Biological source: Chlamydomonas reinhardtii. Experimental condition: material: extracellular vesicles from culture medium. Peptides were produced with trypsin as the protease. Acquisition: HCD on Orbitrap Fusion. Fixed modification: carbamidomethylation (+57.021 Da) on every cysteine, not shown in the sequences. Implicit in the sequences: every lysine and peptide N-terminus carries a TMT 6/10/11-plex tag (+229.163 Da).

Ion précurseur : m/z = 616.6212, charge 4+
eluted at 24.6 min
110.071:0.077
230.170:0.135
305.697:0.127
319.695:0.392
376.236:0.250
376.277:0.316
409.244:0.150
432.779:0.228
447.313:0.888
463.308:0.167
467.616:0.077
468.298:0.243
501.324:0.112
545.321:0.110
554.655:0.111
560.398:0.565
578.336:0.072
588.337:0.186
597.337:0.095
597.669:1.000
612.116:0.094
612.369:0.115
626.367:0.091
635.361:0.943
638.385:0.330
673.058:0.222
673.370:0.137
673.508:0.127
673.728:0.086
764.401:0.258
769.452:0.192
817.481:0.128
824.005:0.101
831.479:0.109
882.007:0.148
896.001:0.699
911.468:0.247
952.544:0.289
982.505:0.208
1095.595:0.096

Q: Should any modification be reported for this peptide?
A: None to report.

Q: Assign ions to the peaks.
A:
| m/z | ion |
|---|---|
| 230.170 | intact tag |
| 376.277 | y1 |
| 409.244 | b3^2 |
| 447.313 | y2 |
| 467.616 | b6^3 |
| 554.655 | b9^3 |
| 560.398 | y3 |
| 597.669 | b10^3 |
| 612.116 | precursor-H2O^4 |
| 612.369 | precursor-NH3^4 |
| 635.361 | b11^3 |
| 673.058 | b12^3 |
| 817.481 | b3 |
| 824.005 | y11^2 |
| 831.479 | b9^2 |
| 896.001 | b10^2 |
| 952.544 | b11^2 |

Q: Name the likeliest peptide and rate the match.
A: KDDKPEGGFEILAK
ID confidence: secure, 99%
Close rivals: -

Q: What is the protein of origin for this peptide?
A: isoleucine--tRNA ligase (CHLRE_16g651750v5, A8J9F3), residues 283 to 296.

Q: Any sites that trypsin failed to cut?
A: The missed-cleavage count is 1, with no cut after K1.

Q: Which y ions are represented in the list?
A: y1, y2, y3 and y11.

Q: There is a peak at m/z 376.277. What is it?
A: The peak at m/z 376.277 is assigned to y1, which represents the last residue (K), charge 1+.